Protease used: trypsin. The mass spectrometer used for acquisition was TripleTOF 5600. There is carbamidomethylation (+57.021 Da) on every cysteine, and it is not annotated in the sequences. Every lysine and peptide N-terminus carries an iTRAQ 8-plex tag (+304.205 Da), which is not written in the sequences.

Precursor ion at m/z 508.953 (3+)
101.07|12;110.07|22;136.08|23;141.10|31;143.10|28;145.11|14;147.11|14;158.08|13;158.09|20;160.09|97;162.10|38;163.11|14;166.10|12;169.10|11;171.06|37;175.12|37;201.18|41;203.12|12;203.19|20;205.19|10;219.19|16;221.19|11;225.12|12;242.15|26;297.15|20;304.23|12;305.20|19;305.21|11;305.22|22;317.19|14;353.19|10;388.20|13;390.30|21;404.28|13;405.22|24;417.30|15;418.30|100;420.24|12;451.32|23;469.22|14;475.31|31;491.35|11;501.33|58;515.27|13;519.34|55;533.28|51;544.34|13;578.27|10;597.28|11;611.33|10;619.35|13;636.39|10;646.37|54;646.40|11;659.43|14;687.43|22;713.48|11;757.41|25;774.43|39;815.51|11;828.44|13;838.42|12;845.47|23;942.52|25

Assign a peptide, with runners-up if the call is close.
LTPAQLQFM(ox)R, probability 0.99

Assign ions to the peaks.
b1 at 418.30; b2-H2O at 501.33; b2 at 519.34; y5-CH4SO at 646.37; y4-CH4SO at 533.28; y6-CH4SO at 774.43; y1 at 175.12; y3-CH4SO at 405.22; y7-CH4SO at 845.47; b4 at 687.43; a1 at 390.30; y1-NH3 at 158.09; PAQ internal at 297.15; a4 at 659.43; y3 at 469.22; y6 at 838.42; Imm-Q at 101.07; y4 at 597.28; a2 at 491.35

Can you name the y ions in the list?
y1, y3, y4 and y6.

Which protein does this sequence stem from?
Cytochrome c oxidase assembly factor 3 homolog, mitochondrial (Coa3, Q9D2R6), residues 30 to 39.